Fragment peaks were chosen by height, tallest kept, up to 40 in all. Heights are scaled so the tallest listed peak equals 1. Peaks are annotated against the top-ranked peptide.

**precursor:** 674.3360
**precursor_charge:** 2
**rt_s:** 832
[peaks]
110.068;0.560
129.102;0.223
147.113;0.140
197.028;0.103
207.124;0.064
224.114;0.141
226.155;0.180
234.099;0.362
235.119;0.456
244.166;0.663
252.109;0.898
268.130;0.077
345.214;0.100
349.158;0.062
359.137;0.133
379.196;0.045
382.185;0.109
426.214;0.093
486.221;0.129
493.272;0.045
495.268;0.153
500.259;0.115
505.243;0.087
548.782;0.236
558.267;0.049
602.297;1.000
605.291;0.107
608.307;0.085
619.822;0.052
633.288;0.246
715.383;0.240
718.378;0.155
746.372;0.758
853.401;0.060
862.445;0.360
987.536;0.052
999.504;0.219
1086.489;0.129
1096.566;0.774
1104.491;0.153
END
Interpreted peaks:
* 147.11 = y(1) +K
* 244.17 = y(2) +P
* 345.21 = y(3) +T
* 505.24 = y(4) +C[+57.0215]
* 602.30 = y(5) +P
* 715.38 = y(6) +I
* 862.45 = y(7) +F
* 999.50 = y(8) +H
* 500.26 = y(8)^2+
* 1096.57 = y(9) +P
* 548.78 = y(9)^2+
* 252.11 = b(3) +GGH
* 349.16 = b(4) +P
* 486.22 = b(5) +H
* 633.29 = b(6) +F
* 746.37 = b(7) +I
* 1104.49 = b(10) +PC[+57.0215]T
* 129.10 = y(1)-H2O
* 226.16 = y(2)-H2O
* 608.31 = y(10)-H2O^2+
* 234.10 = b(3)-H2O
* 1086.49 = b(10)-H2O
* 224.11 = a(3)
* 605.29 = a(6)
* 718.38 = a(7)
* 207.12 = HP-CO internal
* 235.12 = HP internal
* 359.14 = PC[+57.0215]T internal
* 382.19 = PHF internal
* 495.27 = PHFI internal
* 110.07 = imm(H)
Sequences that fit:
- GGHPHFIPC[+57.0215]TPK: near certain
Mods: carbamidomethylation on C9; Molecular formula: C61H90N18O15S; Calculated monoisotopic mass: 1346.6554 Da; Precursor error: +1.5 ppm; Cleavages seen: 9 of 11; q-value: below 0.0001; Measured neutral mass: 1346.657 Da; Order taken from the database: G1-H3

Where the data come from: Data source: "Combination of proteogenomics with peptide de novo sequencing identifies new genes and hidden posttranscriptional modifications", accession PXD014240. Biological source: Sordaria macrospora. Sample conditions: strain: R19027 (wild type); genotype: wild type; genome: PRJNA391581; material: mycelium; time: 7 days; medium: BMM liquid medium; method: trypsin digestion, pH 8. Cleaved with trypsin.